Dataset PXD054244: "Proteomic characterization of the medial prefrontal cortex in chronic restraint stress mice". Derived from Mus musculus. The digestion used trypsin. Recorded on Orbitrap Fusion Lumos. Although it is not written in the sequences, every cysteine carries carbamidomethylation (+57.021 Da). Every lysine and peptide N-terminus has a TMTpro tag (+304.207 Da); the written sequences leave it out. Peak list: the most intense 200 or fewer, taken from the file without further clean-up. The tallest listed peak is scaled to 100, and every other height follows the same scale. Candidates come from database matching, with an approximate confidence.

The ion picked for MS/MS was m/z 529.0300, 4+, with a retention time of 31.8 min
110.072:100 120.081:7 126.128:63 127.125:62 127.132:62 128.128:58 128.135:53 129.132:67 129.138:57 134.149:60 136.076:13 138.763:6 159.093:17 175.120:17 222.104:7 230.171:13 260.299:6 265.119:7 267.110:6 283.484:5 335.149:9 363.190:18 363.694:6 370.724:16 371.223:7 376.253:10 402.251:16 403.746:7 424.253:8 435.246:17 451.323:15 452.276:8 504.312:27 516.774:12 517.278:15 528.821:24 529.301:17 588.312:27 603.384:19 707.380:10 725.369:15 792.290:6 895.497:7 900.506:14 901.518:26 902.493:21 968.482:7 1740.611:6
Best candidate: AQVHEYLGWHADNIR
Assignment confidence: 0.99
Mods: only the fixed ones | Formula: C89[13C]7H142N26[15N]2O26 | Calculated monoisotopic mass: 2112.0826 Da | Backbone bonds with an ion: 12 of 14 | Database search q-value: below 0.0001 | From protein: Glutathione S-transferase theta-2 (Gstt2, Q61133) | Protein positions: 93-107 | Organism: Mus musculus | Measured neutral mass: 2112.091 Da
Peaks accounted for: y1 at 175.120 | y3 at 402.251 | y4 at 517.278 | y5 at 588.312 | y6 at 725.369 | y6++ at 363.190 | y8 at 968.482 | b1 at 376.253 | b2 at 504.312 | b3 at 603.384 | b4++ at 370.724 | b5++ at 435.246 | b6++ at 516.774 | int. HE at 267.110 | immonium H at 110.072 | immonium Y at 136.076 | immonium W at 159.093 | reporter ion at 126.128 | reporter ion at 127.125 | reporter ion at 127.132 | reporter ion at 128.128 | reporter ion at 128.135 | reporter ion at 129.132 | reporter ion at 129.138 | reporter ion at 134.149 | y6++ M+1 at 363.694 | b4++ M+1 at 371.223